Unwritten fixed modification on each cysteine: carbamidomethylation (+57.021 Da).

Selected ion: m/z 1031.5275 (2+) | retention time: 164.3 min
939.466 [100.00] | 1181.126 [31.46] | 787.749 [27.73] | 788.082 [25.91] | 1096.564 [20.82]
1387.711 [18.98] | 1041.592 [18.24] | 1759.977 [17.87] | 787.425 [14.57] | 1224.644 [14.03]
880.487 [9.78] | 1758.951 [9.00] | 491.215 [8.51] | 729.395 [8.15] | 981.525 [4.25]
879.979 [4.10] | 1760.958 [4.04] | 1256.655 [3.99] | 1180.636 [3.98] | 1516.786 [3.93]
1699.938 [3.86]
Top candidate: ALPTYEYKDYGSLVSLSR
Certainty: highly likely
Modifications: none
Mass error: -0.7 ppm
Matched intensity: 48%
Bonds covered: 6 of 17
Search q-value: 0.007
Protein: NADH dehydrogenase (ndh, Q88Q70)
Protein positions: 351-368
Order taken from the database: A1-L2, P3-Y5, Y10-R18
What each peak is:
939.466 [100.00] (y16(2+)) | 1181.126 [31.46] (?) | 787.749 [27.73] (?) | 788.082 [25.91] (?) | 1096.564 [20.82] (y10)
1387.711 [18.98] (y12) | 1041.592 [18.24] (?) | 1759.977 [17.87] (?) | 787.425 [14.57] (?) | 1224.644 [14.03] (y11)
880.487 [9.78] (?) | 1758.951 [9.00] (?) | 491.215 [8.51] (PTYE internal) | 729.395 [8.15] (?) | 981.525 [4.25] (y9)
879.979 [4.10] (?) | 1760.958 [4.04] (?) | 1256.655 [3.99] (?) | 1180.636 [3.98] (?) | 1516.786 [3.93] (y13)
1699.938 [3.86] (?)

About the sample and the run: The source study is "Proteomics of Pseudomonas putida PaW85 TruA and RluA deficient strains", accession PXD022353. The sample originates from Pseudomonas putida KT2440. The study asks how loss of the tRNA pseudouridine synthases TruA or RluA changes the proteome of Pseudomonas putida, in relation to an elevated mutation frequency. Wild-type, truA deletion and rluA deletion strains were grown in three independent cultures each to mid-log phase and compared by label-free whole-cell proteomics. Sample conditions: strain: PaW85 (KT2440 isogenic); material: whole cells; genotype: truA deletion; medium: M9 glucose + casamino acids; time: mid-log phase. Peptides were generated by digestion with trypsin. The spectra were recorded on LTQ Orbitrap XL.